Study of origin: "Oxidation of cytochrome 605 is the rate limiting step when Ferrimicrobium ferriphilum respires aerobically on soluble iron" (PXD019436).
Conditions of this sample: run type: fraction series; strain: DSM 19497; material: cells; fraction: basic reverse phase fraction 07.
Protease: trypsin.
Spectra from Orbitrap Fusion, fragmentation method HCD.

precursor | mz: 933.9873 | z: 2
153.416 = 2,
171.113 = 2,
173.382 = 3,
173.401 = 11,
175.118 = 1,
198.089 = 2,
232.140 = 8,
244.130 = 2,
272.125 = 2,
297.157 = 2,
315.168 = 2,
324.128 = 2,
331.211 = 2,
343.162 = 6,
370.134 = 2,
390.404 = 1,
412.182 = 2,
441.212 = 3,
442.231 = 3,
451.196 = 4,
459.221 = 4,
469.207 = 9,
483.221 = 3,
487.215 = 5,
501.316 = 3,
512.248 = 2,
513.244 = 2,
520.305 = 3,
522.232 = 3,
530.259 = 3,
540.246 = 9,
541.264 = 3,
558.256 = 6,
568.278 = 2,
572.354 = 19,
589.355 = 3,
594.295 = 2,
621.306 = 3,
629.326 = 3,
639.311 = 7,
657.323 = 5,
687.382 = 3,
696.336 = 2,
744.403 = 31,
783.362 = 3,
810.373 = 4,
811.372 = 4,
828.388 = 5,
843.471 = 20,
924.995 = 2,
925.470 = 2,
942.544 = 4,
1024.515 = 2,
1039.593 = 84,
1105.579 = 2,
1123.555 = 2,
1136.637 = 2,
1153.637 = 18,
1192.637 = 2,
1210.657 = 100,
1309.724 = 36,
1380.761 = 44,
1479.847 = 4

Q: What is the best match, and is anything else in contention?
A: GSAN[+0.9840]GVAVGNPVVGDAGLVGR [very high]

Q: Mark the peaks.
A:
* 175.118 = y1
* 232.140 = y2
* 331.211 = y3
* 501.316 = y5
* 572.354 = y6
* 687.382 = y7
* 744.403 = y8
* 843.471 = y9
* 942.544 = y10
* 1039.593 = y11
* 520.305 = y11^2+
* 1153.637 = y12
* 1210.657 = y13
* 1309.724 = y14
* 1380.761 = y15
* 1479.847 = y16
* 487.215 = b6
* 558.256 = b7
* 657.323 = b8
* 828.388 = b10
* 1024.515 = b12
* 1192.637 = y13-H2O
* 198.089 = b3-H2O
* 370.134 = b5-H2O
* 469.207 = b6-H2O
* 540.246 = b7-H2O
* 639.311 = b8-H2O
* 696.336 = b9-H2O
* 810.373 = b10-H2O
* 811.372 = b10-NH3
* 1105.579 = b13-H2O
* 459.221 = a6
* 530.259 = a7
* 629.326 = a8
* 924.995 = precursor-H2O^2+
* 925.470 = precursor-NH3^2+
* 171.113 = internal VA
* 272.125 = internal N[+0.9840]GV
* 343.162 = internal AN[+0.9840]GV

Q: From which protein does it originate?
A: Cell shape-determining protein MreC (mreC, A0A0D8FXX3), residues 139 to 159.